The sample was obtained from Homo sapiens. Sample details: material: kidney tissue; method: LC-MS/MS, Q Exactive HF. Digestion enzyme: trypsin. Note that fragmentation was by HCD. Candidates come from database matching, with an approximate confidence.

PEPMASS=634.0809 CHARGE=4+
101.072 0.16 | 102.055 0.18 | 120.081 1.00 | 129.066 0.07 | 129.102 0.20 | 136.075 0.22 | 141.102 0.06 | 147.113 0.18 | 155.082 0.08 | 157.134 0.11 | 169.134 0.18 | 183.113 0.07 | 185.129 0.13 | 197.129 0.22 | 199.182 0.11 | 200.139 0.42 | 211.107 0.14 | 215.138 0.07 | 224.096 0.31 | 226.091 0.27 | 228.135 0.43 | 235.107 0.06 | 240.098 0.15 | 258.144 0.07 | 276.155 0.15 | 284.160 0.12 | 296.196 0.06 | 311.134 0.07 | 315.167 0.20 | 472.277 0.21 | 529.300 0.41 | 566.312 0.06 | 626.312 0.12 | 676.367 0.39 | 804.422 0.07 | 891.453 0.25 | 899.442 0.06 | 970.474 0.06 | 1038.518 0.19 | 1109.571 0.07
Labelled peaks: 101.072: imm Q; 102.055: imm E; 120.081: imm F; 129.102: y1-H2O; 147.113: y1; 155.082: internal-GP; 169.134: internal-PV-CO; 197.129: internal-PV; 200.139: a2; 211.107: b2-NH3; 228.135: b2; 235.107: internal-FS; 258.144: y2-H2O; 276.155: y2; 284.160: internal-SPV; 296.196: internal-PVV; 315.167: b3; 472.277: y4; 529.300: y5; 626.312: internal-PVVSNE; 676.367: y6; 804.422: y7; 891.453: y8; 1038.518: y9; 1109.571: y10
Best match: NLSPVVSNELLEQAFSQFGPVEK selected as M+1 [90%]
Theoretical neutral mass: 2531.2908 Da
From protein: Paraspeckle component 1 (PSPC1, Q8WXF1)
Position in protein: 162-184
Organism: Homo sapiens
Neutral mass: 2532.294 Da (M+1 peak)